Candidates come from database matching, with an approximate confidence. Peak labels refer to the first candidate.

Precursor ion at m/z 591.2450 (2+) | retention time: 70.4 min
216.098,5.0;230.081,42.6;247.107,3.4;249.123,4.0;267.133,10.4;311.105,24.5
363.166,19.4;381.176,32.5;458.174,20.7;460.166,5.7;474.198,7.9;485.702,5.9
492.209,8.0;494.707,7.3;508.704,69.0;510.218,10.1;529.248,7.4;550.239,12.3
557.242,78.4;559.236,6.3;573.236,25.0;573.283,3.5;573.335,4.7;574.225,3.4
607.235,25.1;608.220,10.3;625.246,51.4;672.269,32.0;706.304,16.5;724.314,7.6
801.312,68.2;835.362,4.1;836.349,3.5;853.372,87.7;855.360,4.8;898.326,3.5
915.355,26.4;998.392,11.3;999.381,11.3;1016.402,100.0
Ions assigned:
| m/z | ion |
|---|---|
| 267.133 | y2 |
| 381.176 | y3 |
| 510.218 | y4 |
| 625.246 | y5 |
| 724.314 | y6 |
| 311.105 | b2 |
| 458.174 | b3 |
| 557.242 | b4 |
| 672.269 | b5 |
| 801.312 | b6 |
| 915.355 | b7 |
| 1016.402 | b8 |
| 249.123 | y2-H2O |
| 363.166 | y3-H2O |
| 492.209 | y4-H2O |
| 607.235 | y5-H2O |
| 608.220 | y5-NH3 |
| 706.304 | y6-H2O |
| 853.372 | y7-H2O |
| 247.107 | b2-CH4SO |
| 898.326 | b7-NH3 |
| 998.392 | b8-H2O |
| 999.381 | b8-NH3 |
| 529.248 | a4 |
| 216.098 | int NT |
| 460.166 | int DENT |
Call: YM(+15.99)FVDENTF [very strong, 99%]
Modifications: oxidation on M2
Molecular formula: C54H72N10O18S
Measured neutral mass: 1180.475 Da
Residues whose order the peaks leave open: Y1-M2

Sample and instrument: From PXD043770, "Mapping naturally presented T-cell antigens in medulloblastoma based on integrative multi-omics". The sample analysed here came from Homo sapiens. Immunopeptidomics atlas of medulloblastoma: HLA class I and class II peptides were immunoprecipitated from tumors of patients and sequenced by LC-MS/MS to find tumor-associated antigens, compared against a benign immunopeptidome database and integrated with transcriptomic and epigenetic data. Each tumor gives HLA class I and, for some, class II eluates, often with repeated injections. Recorded for this sample: material: brain tumor tissue; clinical group: medulloblastoma; extract: HLA class I immunoprecipitation (W6/32). No protease was used to prepare these peptides. Data were collected with CID fragmentation on Orbitrap Fusion Lumos.